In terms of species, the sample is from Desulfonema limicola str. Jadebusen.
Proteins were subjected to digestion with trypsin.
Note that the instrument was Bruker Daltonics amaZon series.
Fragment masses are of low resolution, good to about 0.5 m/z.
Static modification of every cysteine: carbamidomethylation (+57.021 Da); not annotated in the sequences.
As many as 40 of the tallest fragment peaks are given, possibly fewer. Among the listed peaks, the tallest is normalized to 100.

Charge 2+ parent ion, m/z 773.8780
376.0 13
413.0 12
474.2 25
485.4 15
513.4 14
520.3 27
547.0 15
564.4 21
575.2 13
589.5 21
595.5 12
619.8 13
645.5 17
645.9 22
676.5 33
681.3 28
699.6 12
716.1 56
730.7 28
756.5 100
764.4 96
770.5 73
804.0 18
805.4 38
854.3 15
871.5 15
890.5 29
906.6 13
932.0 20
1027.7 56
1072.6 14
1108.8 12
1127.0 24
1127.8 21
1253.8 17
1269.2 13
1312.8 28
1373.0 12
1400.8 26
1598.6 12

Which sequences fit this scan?
DAAYVHITSNNTIK - 99%

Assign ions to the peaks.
{"520.3": "b5", "589.5": "y5", "645.5": "y11++", "676.5": "y6", "681.3": "y12++", "764.4": "parent-H2O++", "770.5": "b7", "871.5": "b8", "890.5": "y8", "1027.7": "y9", "1072.6": "b10", "1108.8": "y10-H2O", "1400.8": "b13"}

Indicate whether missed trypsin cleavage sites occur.
None present.

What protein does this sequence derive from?
Phosphoserine aminotransferase (serC, A0A975BB75), residues 142 to 155.

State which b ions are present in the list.
b5, b7, b8, b10 and b13.

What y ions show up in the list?
y5, y6, y8, y9, y11 and y12.